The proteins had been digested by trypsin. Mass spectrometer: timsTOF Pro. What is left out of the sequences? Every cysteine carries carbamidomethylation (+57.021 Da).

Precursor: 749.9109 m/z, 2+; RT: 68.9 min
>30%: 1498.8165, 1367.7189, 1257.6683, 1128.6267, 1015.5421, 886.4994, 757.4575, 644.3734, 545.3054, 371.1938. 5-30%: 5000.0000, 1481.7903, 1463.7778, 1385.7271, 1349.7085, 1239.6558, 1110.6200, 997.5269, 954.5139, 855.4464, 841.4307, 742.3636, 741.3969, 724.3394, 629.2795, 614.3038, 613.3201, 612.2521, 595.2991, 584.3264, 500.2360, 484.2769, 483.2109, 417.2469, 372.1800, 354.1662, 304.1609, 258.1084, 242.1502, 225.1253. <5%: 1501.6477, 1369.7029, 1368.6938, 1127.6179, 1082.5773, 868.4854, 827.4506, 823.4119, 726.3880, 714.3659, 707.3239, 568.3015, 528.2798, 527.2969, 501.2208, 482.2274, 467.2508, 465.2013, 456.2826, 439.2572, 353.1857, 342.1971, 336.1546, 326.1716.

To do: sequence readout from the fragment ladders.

Precursor m/z = 749.9109, charge = 2+, neutral mass = 1497.807 Da.

y series read C-terminus first; origin at water plus a proton (19.018):
y2 304.1609: +285.1431 = possibly E + R, or V + W (order not shown)
y3 417.2469: +113.0860 = L/I
y4 545.3054: +128.0585 = Q
y5 644.3734: +99.0680 = V
y6 757.4575: +113.0841 = L/I
y7 886.4994: +129.0419 = E
y8 1015.5421: +129.0427 = E
y9 1128.6267: +113.0846 = L/I
y10 1257.6683: +129.0416 = E
y11 1385.7271: +128.0588 = Q
Delta (MH+ - last y): 113.09 = L/I

Reading the b ions from the N-terminus, with a proton (1.007) as the start:
b2 242.1502: +241.1429 = possibly L/I + Q (order not shown)
b3 371.1938: +129.0436 = E
b4 484.2769: +113.0831 = L/I
b5 613.3201: +129.0432 = E
b6 742.3636: +129.0435 = E
b7 855.4464: +113.0828 = L/I
b8 954.5139: +99.0675 = V
b9 1082.5773: +128.0634 = Q
From the final b ion to the full peptide (MH+, water subtracted): 398.23 = a gap of unknown composition

What the steps support is LQELEELVQL(285.1431 Da); they leave the rest open. Leu and Ile weigh the same, so both are written L.

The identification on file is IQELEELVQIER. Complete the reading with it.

ER accounts for the 285.1431 gap (calc. 285.144).
Peptide mass: 1497.804 Da (calculated).

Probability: 0.99
Matched peaks:
1257.6683: y10
1015.5421: y8
886.4994: y7
644.3734: y5
1128.6267: y9
371.1938: b3
545.3054: y4
757.4575: y6
1367.7189: y11-H2O
1498.8165: precursor
1385.7271: y11
242.1502: b2
484.2769: b4
742.3636: b6
417.2469: y3
855.4464: b7
613.3201: b5
372.1800: internal ELE
354.1662: b3-NH3
954.5139: b8
1239.6558: y10-H2O
500.2360: internal QELE
304.1609: y2
741.3969: precursor-NH3^2
258.1084: internal QE
997.5269: y8-H2O
1110.6200: y9-H2O
225.1253: b2-NH3
501.2208: internal ELEE
1082.5773: b9
467.2508: b4-NH3
528.2798: y4-NH3
827.4506: a7
1369.7029: y11-NH3 13C
868.4854: y7-H2O
456.2826: a4
714.3659: a6
353.1857: b3-H2O
527.2969: y4-H2O
1368.6938: y11-NH3